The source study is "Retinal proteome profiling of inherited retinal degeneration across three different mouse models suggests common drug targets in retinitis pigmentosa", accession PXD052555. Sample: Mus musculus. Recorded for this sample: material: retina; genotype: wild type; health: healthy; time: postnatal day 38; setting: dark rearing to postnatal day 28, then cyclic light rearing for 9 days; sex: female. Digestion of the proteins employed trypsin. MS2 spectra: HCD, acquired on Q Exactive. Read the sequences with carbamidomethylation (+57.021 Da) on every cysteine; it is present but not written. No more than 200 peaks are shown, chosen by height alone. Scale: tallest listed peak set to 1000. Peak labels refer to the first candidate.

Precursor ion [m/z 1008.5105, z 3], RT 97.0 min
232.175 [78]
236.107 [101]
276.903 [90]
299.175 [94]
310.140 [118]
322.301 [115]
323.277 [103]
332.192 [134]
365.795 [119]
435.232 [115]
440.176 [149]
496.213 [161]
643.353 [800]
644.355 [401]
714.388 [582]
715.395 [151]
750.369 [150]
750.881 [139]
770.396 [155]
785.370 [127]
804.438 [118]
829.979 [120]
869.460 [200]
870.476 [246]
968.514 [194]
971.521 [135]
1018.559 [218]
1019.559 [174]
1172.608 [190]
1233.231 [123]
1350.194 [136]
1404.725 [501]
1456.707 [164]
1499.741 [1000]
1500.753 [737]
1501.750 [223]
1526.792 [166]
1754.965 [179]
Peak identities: 299.175 -> b3 | 643.353 -> y6 | 644.355 -> y6 13C | 714.388 -> y7 | 715.395 -> y7 13C | 750.369 -> y15^2+ | 770.396 -> b7 | 869.460 -> b8 | 870.476 -> y9 | 968.514 -> b9 | 971.521 -> y10 | 1172.608 -> y12 | 1499.741 -> y15 | 1500.753 -> y15 13C | 1501.750 -> y15 13C2
Plausible peptides:
  QVAPTCLVVDPSSAVPTENSTGVAPGSLNR (probable)
Chemical formula: C127H211N37O46S; Mass error: +2.2 ppm; Matched intensity: 60%; Cleavages seen: 10 of 29; Taxon: Mus musculus; Precursor neutral mass: 3022.510 Da